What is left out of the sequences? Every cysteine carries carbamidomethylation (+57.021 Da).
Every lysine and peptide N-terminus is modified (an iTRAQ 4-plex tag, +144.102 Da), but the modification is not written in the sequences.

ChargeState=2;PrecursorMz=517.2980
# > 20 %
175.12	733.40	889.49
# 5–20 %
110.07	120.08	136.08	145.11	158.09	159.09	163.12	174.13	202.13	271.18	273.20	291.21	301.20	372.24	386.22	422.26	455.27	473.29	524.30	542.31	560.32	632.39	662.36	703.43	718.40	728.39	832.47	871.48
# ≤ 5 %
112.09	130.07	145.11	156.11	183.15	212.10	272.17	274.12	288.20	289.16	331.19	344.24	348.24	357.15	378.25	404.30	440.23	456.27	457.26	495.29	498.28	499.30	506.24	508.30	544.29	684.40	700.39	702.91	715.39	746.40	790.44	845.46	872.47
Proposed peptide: GVATSWLR
Match probability: 0.99
Calculated mass: 1032.5838 Da; Bonds covered: 7 of 7; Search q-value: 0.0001; Protein: NADPH--cytochrome P450 reductase (Por, P37040); Position in protein: 488-495; Species: Mus musculus; Neutral mass: 1032.581 Da
Ion assignments: 175.12 is y1, 288.20 is y2, 662.36 is y5, 733.40 is y6, 832.47 is y7, 202.13 is b1, 301.20 is b2, 372.24 is b3, 473.29 is b4, 560.32 is b5, 746.40 is b6, 158.09 is y1-NH3, 271.18 is y2-NH3, 457.26 is y3-NH3, 544.29 is y4-NH3, 715.39 is y6-H2O, 455.27 is b4-H2O, 542.31 is b5-H2O, 728.39 is b6-H2O, 174.13 is a1, 273.20 is a2, 344.24 is a3, 718.40 is a6, 508.30 is precursor-H2O^2, 274.12 is int SW, 112.09 is imm. R-NH3, 159.09 is imm. W, 145.11 is cleaved tag

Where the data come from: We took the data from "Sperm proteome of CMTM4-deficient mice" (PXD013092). Taxon: Mus musculus. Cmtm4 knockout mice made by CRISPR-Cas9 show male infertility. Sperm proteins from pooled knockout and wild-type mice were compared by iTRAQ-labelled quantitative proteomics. The sample: material: sperm; itraq mix: Cmtm4 knockout and wild type. The digest was prepared with trypsin. Analysis was carried out on Q Exactive.